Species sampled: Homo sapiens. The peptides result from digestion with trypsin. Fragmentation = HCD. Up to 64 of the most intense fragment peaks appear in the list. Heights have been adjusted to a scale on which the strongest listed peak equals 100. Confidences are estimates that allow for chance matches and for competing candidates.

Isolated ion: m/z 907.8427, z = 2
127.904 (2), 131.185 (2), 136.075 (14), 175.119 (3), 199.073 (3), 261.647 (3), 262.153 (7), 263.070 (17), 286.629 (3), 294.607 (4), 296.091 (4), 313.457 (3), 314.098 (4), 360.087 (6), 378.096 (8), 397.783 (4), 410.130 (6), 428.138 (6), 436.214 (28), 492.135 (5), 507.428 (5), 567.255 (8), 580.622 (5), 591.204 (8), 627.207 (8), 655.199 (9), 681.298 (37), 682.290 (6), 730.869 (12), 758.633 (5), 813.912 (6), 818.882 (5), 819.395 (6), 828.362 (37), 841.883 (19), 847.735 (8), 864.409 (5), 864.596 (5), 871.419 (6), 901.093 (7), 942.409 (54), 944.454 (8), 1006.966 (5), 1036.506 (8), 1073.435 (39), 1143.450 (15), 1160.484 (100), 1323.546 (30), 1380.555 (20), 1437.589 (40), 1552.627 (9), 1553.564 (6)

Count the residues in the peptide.
16 residues long.

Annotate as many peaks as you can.
175.119 y1+; 262.153 y2+; 436.214 y4+; 567.255 y5+; 681.298 y6+; 828.362 y7+; 942.409 y8+; 1073.435 y9+; 1160.484 y10+; 1323.546 y11+; 1380.555 y12+; 1437.589 y13+; 1552.627 y14+; 263.070 b2+; 378.096 b3+; 492.135 b5+; 655.199 b6+; 1143.450 y10-NH3+; 199.073 b2-CH4SO+; 314.098 b3-CH4SO+; 360.087 b3-H2O+; 428.138 b5-CH4SO+; 591.204 b6-CH4SO+; 627.207 a6+; 136.075 imm(Y)

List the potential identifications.
#1 M(+15.99)DDGGYSMNFNMSSSR - 99%

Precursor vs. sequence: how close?
Computed m/z 907.8426, giving +0.2 ppm error.

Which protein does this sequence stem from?
RNA-binding motif protein, X chromosome (RBMX, P38159), residues 129 to 144; the same sequence is also encoded elsewhere (other genes: 1).

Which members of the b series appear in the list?
b2, b3, b5 and b6.

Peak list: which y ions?
y1, y2, y4, y5, y6, y7, y8, y9, y10, y11, y12, y13 and y14.